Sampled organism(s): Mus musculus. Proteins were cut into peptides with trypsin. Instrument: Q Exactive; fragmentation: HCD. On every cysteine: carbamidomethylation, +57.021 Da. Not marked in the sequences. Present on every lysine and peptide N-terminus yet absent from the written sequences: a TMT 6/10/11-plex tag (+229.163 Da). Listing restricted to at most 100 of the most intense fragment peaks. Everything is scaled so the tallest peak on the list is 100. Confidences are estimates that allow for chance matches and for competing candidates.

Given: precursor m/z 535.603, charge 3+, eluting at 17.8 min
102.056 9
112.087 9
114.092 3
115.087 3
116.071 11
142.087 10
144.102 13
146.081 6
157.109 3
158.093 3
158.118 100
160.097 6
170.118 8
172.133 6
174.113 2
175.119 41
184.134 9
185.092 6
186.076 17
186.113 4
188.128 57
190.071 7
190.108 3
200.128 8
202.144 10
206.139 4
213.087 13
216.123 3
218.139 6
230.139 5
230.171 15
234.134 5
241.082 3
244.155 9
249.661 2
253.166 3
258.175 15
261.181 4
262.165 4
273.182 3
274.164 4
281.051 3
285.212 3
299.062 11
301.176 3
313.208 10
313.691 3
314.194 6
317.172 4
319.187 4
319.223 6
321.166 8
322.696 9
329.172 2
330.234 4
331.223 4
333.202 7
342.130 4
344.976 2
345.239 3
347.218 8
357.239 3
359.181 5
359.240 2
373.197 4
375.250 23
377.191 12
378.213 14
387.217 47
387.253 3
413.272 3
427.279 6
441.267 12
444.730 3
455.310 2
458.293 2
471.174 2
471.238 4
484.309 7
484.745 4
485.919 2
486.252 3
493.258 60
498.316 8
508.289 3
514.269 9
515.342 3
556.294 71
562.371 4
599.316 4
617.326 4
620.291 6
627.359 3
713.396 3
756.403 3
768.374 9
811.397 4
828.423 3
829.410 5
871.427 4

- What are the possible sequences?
  M(+15.99)QDPDEEALRR, probability 99%

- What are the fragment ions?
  {"Imm-E": 102.056, "Imm-R-NH3": 112.087, "y1-H2O": 157.109, "y1-NH3": 158.093, "y1": 175.119, "intact tag": 230.171, "y4-NH3++": 249.661, "y4++": 258.175, "y2-H2O": 313.208, "y5-H2O++": 313.691, "y2-NH3": 314.194, "y5++": 322.696, "y8+++": 329.172, "y2": 331.223, "internal PDE": 342.130, "y6-H2O++": 378.213, "y6++": 387.217, "y3-NH3": 427.279, "b2-CH4SO": 441.267, "y7++": 444.730, "internal PDEE": 471.174, "y8-NH3++": 484.745, "y8++": 493.258, "y4-NH3": 498.316, "p-CH4SO+++": 514.269, "y4": 515.342, "b3-CH4SO": 556.294, "b3": 620.291, "y5-NH3": 627.359, "y6-NH3": 756.403, "b5-CH4SO": 768.374, "y7-NH3": 871.427}